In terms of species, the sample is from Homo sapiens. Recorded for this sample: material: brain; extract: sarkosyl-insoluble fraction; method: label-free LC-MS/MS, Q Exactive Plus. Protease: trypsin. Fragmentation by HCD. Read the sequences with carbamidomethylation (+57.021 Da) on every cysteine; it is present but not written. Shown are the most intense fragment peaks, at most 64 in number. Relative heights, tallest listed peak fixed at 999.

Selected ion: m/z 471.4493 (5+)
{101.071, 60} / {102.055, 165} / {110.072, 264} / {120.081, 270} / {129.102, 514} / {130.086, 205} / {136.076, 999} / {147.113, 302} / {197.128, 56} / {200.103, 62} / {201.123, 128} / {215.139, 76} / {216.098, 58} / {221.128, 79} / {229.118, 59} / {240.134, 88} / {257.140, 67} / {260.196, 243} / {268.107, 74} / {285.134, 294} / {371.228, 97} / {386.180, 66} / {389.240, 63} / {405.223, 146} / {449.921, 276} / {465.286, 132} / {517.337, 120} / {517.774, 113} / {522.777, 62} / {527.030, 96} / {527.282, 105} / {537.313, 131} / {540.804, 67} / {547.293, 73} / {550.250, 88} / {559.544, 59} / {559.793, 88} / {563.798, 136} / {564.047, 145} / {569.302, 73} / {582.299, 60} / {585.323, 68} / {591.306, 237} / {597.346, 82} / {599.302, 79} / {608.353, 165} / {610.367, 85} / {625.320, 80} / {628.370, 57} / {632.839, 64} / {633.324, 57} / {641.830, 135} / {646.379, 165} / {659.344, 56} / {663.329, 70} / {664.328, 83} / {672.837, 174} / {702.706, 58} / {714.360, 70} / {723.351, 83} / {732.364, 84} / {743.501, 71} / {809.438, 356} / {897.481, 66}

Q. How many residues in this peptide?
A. 19 residues in total.

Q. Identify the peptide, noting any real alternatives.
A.
* TFHSQLLRPSDYVYEKEIK 0.99

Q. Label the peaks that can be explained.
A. {"Q immonium": 101.07, "E immonium": 102.06, "H immonium": 110.07, "F immonium": 120.08, "y1-18": 129.10, "y1-17": 130.09, "Y immonium": 136.08, "y1": 147.11, "internal SQ": 216.10, "a2": 221.13, "internal FH-28": 257.14, "y2": 260.20, "internal FH": 285.13, "y3-18": 371.23, "b3": 386.18, "y3": 389.24, "y6^2": 405.22, "y4": 517.34, "y8-18^2": 527.28, "b9^2": 540.80, "y13^3": 547.29, "internal YEKE": 550.25, "y5-18": 628.37, "b11-17^2": 633.32, "b11^2": 641.83, "y5": 646.38, "b6": 714.36, "y6": 809.44}

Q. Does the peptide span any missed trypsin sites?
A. 1 (after K16).

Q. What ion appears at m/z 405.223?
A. m/z 405.223 is y6^2: the last 6 residues (YEKEIK), charge 2+.

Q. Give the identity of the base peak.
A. It is Y immonium at m/z 136.076: the immonium ion of tyrosine.

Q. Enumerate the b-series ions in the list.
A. b3, b6, b9 and b11.